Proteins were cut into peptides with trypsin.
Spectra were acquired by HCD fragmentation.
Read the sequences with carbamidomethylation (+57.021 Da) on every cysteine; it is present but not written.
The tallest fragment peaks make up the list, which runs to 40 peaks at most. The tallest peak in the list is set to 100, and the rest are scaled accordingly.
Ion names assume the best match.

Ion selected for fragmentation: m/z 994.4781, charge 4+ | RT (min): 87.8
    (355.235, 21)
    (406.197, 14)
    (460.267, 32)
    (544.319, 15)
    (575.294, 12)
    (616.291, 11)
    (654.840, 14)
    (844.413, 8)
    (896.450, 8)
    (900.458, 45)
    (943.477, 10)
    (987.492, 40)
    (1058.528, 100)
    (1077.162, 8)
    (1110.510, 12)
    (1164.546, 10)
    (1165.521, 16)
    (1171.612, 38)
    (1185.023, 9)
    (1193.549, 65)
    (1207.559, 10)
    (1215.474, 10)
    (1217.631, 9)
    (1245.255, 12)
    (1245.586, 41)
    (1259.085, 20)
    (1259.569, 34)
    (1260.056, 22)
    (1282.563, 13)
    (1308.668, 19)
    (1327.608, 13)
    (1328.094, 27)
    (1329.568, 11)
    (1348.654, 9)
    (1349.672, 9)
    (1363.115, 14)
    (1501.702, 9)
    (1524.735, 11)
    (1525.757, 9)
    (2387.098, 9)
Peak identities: 460.267 y_3; 575.294 y_4; 900.458 y_7; 987.492 y_8; 1058.528 y_9; 1171.612 y_10; 1308.668 y_11; 654.840 y_11^2+; 1524.735 y_13; 1193.549 y_21^2+; 1327.608 y_23^2+; 1363.115 y_24^2+; 1077.162 y_28^3+; 1164.546 y_30^3+; 1207.559 y_31^3+; 1245.255 y_32^3+; 355.235 b_3; 1185.023 y_21-17^2+; 844.413 b_7-17; 406.197 internal LEY; 1245.586 y_32^3+ M+1
Assignment: LQLEYVDLYLAHMPAAFNDDMSEHIASPVEDVWR, probability 90%
Mods: none
Elemental formula: C179H264N44O55S2
Measured neutral mass: 3973.883 Da
Residues whose order the peaks leave open: L1-Q2, Y5-V6, D7-L10, H12-M13, P14-M21, S22-E23, P28-E30, V32-R34